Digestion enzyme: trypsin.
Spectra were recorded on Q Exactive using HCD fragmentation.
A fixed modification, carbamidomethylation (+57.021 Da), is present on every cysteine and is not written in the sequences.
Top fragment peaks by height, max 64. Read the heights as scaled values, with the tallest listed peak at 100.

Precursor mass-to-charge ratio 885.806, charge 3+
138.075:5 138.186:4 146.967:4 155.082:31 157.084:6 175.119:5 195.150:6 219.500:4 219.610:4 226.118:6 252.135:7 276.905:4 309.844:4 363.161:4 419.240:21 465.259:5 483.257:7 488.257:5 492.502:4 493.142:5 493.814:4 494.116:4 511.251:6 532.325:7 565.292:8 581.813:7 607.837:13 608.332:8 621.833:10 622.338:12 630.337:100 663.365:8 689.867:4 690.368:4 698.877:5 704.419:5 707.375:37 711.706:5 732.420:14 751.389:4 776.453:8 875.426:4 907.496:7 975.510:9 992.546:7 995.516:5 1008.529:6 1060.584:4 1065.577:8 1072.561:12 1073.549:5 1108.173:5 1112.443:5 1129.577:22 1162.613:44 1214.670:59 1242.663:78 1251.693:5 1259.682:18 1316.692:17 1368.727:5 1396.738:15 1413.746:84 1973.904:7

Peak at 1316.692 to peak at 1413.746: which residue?
A residue mass of 97.053, that of proline (P), matches the observed gap of 97.054.

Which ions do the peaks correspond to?
| m/z | ion |
|---|---|
| 175.119 | y1+ |
| 419.240 | y3+ |
| 532.325 | y4+ |
| 663.365 | y5+ |
| 776.453 | y6+ |
| 907.496 | y7+ |
| 1008.529 | y8+ |
| 1065.577 | y9+ |
| 1162.613 | y10+ |
| 581.813 | y10++ |
| 1259.682 | y11+ |
| 630.337 | y11++ |
| 1316.692 | y12+ |
| 1413.746 | y13+ |
| 707.375 | y13++ |
| 155.082 | b2+ |
| 252.135 | b3+ |
| 465.259 | b5+ |
| 732.420 | b8+ |
| 1072.561 | b12+ |
| 1129.577 | b13+ |
| 565.292 | b13++ |
| 1242.663 | b14+ |
| 621.833 | b14++ |
| 1396.738 | b16+ |
| 698.877 | b16++ |
| 689.867 | b16-H2O++ |
| 690.368 | b16-NH3++ |
| 704.419 | a8+ |
| 1214.670 | a14+ |
| 226.118 | internal PGA |
| 511.251 | internal PGADGL |
| 622.338 | b14++ 13C |

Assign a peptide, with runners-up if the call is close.
GPPGRPGLPGADGLPGPPGTMLMLPFR
Est. probability: 99%

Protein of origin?
Collagen alpha-1(V) chain (Col5a1, O88207), residues 499 to 525; it is shared, with other genes numbering 1.